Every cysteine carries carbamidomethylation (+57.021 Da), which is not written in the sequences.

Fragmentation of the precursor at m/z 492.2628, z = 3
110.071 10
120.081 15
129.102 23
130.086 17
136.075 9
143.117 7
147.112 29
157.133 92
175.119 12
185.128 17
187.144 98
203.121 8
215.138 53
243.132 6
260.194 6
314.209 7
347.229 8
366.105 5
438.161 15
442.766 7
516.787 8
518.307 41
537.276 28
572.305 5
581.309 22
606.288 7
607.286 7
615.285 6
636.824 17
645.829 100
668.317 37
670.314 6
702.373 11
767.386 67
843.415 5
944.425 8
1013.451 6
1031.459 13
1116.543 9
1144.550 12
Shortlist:
* AIEEAERLSESLK 99%
Modifications: none; Chemical formula: C62H107N17O24; Calculated mass: 1473.7675 Da; Matched intensity: 41%; Cleavages seen: 7 of 12; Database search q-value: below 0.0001
Interpreted peaks:
mz,ion
129.102,y1-H2O
130.086,y1-NH3
147.112,y1
157.133,a2
185.128,b2
260.194,y2
347.229,y3
516.787,y9²⁺
572.305,y10-H2O²⁺
581.309,y10²⁺
636.824,y11-H2O²⁺
645.829,y11²⁺
702.373,y12²⁺

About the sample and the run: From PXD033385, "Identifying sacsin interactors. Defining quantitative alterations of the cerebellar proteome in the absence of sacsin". The study covers Homo sapiens and Mus musculus. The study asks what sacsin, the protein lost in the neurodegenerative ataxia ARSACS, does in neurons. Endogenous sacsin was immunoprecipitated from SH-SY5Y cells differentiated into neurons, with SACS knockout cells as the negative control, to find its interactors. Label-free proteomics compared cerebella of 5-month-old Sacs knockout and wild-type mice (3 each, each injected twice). The sample: strain: C57BL/6; material: cerebellum; genotype: wild type; extract: whole tissue lysate (8 M urea); method: Orbitrap Exploris 480. Digestion was done with trypsin. MS2 fragmentation method: HCD.